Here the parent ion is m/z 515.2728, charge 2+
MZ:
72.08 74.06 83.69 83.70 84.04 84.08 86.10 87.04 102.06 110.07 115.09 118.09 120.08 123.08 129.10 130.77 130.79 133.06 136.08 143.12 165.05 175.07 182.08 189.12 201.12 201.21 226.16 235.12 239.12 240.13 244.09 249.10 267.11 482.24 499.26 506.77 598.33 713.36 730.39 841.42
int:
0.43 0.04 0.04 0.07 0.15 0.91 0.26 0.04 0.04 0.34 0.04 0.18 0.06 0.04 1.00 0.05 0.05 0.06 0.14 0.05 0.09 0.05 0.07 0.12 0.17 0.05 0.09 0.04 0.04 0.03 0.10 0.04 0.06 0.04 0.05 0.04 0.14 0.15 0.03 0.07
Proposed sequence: KQQNVDQAV
How sure: 90%
Next best: -
Elemental formula: C42H72N14O16
Explained intensity: 42%
Bond coverage: 5 of 8
Observed mass: 1028.531 Da
Stretches of unproven order: K1-N4
What each peak is:
mz,ion
72.08,Imm-V
84.04,Imm-Q-NH3
84.08,Imm-K-NH3
118.09,y1
189.12,y2
240.13,b2-NH3
482.24,b4-NH3
499.26,b4
598.33,b5
713.36,b6
841.42,b7

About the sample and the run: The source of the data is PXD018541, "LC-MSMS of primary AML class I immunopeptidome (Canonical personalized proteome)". Derived from Homo sapiens. Recorded for this sample: material: leukemic blasts; clinical group: acute myeloid leukemia; extract: MHC class I peptides. Proteolytic digestion was not part of the sample preparation. Acquisition instrument: Q Exactive HF.